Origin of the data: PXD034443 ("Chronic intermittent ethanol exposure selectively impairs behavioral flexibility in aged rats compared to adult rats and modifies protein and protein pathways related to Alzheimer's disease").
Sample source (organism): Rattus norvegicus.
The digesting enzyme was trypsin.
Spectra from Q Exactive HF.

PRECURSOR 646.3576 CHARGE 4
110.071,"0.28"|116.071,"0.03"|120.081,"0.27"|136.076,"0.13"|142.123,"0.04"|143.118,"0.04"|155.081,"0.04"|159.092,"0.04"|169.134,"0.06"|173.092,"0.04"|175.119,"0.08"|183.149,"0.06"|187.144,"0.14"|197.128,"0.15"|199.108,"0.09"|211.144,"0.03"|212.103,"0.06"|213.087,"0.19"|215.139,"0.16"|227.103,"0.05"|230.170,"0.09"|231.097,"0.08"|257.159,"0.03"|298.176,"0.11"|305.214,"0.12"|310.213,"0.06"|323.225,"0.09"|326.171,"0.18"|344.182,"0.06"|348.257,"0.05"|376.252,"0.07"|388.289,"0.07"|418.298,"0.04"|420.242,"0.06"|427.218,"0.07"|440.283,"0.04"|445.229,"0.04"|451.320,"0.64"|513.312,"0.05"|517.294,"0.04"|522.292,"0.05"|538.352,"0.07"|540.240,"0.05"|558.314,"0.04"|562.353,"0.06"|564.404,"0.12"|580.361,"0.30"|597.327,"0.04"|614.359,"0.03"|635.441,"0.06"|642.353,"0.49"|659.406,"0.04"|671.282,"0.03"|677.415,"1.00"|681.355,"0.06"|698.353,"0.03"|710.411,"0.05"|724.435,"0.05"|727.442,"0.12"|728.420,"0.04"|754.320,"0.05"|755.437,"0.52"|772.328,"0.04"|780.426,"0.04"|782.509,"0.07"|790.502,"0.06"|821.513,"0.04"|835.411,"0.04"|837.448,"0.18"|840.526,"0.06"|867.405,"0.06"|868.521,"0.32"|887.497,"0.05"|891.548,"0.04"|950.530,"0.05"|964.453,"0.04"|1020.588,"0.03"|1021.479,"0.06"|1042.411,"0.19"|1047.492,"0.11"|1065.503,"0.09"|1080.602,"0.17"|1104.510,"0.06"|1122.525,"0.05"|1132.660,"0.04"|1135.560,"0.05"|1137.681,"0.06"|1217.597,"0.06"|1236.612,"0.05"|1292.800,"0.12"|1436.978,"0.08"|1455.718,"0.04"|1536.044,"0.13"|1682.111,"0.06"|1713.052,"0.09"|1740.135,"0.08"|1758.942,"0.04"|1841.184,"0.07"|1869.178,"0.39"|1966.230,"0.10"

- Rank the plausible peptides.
  ITLTEIGPPVMTATHETIPEK[TMTpro]
Reliability: secure, 99%
Next best: none

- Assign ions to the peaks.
  imm. H 110.071
a2 187.144
b2-H2O 197.128
b2 215.139
whole tag 305.214
b3-H2O 310.213
int. LTE-H2O 326.171
int. LTE 344.182
y8^3+ 420.242
int. TLTE 445.229
y1 451.320
b5 558.314
y2-H2O 562.353
y2 580.361
y3-H2O 659.406
y3 677.415
b7-H2O 710.411
b7 728.420
y4 790.502
y5 891.548
y6 1020.588

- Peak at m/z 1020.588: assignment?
  The m/z 1020.588 peak is y6, meaning the last 6 residues (ETIPEK), charge 1+.